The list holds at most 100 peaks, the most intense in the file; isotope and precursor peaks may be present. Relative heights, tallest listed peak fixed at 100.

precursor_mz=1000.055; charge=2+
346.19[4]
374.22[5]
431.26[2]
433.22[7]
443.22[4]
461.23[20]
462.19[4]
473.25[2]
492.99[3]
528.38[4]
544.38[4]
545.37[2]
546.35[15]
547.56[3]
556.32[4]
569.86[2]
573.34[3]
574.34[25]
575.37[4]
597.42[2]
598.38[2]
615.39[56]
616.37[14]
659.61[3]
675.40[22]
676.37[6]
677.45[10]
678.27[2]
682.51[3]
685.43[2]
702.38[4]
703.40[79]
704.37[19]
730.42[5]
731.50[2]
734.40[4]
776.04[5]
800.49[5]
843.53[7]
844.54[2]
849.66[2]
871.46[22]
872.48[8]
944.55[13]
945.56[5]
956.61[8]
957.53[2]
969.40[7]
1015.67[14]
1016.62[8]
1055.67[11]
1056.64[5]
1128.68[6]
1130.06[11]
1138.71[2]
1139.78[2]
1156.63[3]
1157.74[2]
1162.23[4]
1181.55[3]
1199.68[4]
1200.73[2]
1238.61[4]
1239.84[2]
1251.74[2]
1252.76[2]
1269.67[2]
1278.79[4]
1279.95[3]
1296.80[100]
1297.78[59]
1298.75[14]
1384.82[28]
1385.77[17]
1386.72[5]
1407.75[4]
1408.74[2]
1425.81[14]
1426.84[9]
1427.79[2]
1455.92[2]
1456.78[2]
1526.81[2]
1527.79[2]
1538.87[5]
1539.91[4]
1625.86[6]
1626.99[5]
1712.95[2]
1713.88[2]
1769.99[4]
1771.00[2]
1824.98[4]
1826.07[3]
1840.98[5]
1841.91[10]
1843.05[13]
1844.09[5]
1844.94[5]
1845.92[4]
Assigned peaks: 1296.80 = y14; 703.40 = b5; 1297.78 = y14+i; 615.39 = y7; 1384.82 = b12; 574.34 = b4; 871.46 = b7; 675.40 = a5; 461.23 = b3; 704.37 = b5+i; 1385.77 = b12+i; 546.35 = a4; 616.37 = y7+i; 1015.67 = y11; 1425.81 = y15; 944.55 = y10; 1055.67 = b9; 1426.84 = y15+i; 1016.62 = y11+i; 956.61 = a8; 872.48 = b7+i; 433.22 = a3; 1625.86 = y17; 730.42 = y8; 945.56 = y10+i; 1056.64 = b9+i; 800.49 = b6; 374.22 = b2; 1538.87 = y16; 1626.99 = y17+i; 1407.75 = y15-18; 1539.91 = y16+i; 544.38 = y6; 556.32 = b4-18; 1199.68 = y13; 443.22 = b3-18; 575.37 = b4+i; 346.19 = a2; 462.19 = b3+i; 1824.98 = b18; 1278.79 = y14-18; 1156.63 = b10; 1279.95 = y14-18+i; 1826.07 = b18+i; 1712.95 = y18; 1269.67 = b11; 1200.73 = y13+i; 1455.92 = b13; 1138.71 = b10-18; 1526.81 = b14; 1251.74 = b11-18; 685.43 = b5-18; 1157.74 = b10+i; 1252.76 = b11-18+i; 1713.88 = y18+i; 598.38 = y7-17; 1139.78 = b10-18+i; 731.50 = y8+i; 1527.79 = b14+i; 1456.78 = b13+i; 473.25 = y5; 597.42 = y7-18
Call: [+229.1629]-GSSLEPALATLDAAGVAAR
Probability correct: 99%
Molecular formula: C83[13C]4H148N23[15N]O29
Share of listed intensity explained: 80%
Backbone bonds with an ion: 15 of 18
Order not fixed by the main ion series: G15-A18

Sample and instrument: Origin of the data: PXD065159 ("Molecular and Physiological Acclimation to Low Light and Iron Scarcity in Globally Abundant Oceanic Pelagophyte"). The specimen is from Pelagomonas calceolata. Protein cleavage by trypsin. Recorded with CID fragmentation (instrument: LTQ Orbitrap Velos). Low-resolution MS/MS; allow 0.5 m/z on fragment masses.